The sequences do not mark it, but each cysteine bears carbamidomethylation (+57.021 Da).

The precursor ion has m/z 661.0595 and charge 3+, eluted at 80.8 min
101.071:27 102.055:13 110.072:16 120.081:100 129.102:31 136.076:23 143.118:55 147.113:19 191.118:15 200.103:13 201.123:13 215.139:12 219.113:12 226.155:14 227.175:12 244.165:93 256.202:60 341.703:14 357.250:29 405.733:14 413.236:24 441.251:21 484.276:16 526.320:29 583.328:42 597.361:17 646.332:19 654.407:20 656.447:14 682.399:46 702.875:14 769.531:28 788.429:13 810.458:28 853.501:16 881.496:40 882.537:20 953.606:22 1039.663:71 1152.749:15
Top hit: GRAQLGVQAFADALLIIPK (99%)
Formula: C91H153N25O24; Precursor error: +2.3 ppm; Bonds covered: 8 of 18; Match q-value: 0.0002; Observed mass: 1980.157 Da; Stretches of unproven order: G1-G6, A11-I16
What each peak is: imm(Q) 101.071, imm(F) 120.081, y(1)-H2O 129.102, y(1) 147.113, internal AF-CO 191.118, internal AQ 200.103, internal AF 219.113, y(2)-H2O 226.155, internal LL 227.175, y(2) 244.165, b(7)^2+ 341.703, y(3) 357.250, b(8)^2+ 405.733, internal DALL 413.236, b(9)^2+ 441.251, b(6) 583.328, a(7) 654.407, b(7) 682.399, b(8) 810.458, a(9) 853.501, b(9) 881.496, y(9) 953.606

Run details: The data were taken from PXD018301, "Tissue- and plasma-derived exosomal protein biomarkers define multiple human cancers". The study covers Homo sapiens and Mus musculus. The sample: strain: 4T1 (breast cancer cell line); material: exosomes from cell culture supernatant; extract: sequential ultracentrifugation, tryptic digest. The proteins underwent trypsin digestion. The data were collected using HCD fragmentation.